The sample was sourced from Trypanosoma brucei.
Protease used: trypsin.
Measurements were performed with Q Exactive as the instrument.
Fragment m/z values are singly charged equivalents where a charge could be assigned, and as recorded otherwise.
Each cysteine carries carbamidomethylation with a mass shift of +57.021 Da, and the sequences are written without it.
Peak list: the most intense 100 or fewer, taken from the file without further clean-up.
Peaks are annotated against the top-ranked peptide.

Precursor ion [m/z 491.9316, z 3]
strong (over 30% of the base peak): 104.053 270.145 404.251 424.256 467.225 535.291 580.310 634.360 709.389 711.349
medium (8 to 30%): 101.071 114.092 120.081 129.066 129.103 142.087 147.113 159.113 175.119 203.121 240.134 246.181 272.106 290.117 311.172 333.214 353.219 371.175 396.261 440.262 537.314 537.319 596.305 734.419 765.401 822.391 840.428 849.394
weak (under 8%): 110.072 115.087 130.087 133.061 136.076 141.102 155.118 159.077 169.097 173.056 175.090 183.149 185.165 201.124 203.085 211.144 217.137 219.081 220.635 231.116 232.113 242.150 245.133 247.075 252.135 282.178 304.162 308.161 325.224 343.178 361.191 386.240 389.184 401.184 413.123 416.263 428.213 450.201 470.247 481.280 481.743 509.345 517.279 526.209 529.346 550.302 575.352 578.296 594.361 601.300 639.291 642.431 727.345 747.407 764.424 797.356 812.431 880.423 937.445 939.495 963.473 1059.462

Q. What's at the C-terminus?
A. It is lysine (K).

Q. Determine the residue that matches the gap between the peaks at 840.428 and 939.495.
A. The spacing comes out at 99.067. That corresponds to valine (V), residue mass 99.068.

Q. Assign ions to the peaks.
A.
* 147.113 = y(1) +K
* 246.181 = y(2) +V
* 333.214 = y(3) +S
* 404.251 = y(4) +A
* 535.291 = y(5) +M
* 634.360 = y(6) +V
* 765.401 = y(7) +M
* 880.423 = y(8) +D
* 937.445 = y(9) +G
* 211.144 = b(2) +LP
* 282.178 = b(3) +A
* 353.219 = b(4) +A
* 424.256 = b(5) +A
* 594.361 = b(7) +LG
* 709.389 = b(8) +D
* 840.428 = b(9) +M
* 939.495 = b(10) +V
* 129.103 = y(1)-H2O
* 130.087 = y(1)-NH3
* 386.240 = y(4)-H2O
* 517.279 = y(5)-H2O
* 183.149 = a(2)
* 325.224 = a(4)
* 396.261 = a(5)
* 812.431 = a(9)
* 240.134 = internal PAA
* 242.150 = internal ALG
* 272.106 = internal MAS-H2O
* 290.117 = internal MAS
* 311.172 = internal PAAA
* 389.184 = internal VMAS
* 481.280 = internal PAAALG
* 104.053 = M immonium

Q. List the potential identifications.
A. LPAAALGDMVMASVK
Confidence: confident

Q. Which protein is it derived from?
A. 60S ribosomal protein L23, putative (Tb09.211.2630, Q38DP2), residues 51 to 65.

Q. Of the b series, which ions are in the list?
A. b2, b3, b4, b5, b7, b8, b9 and b10.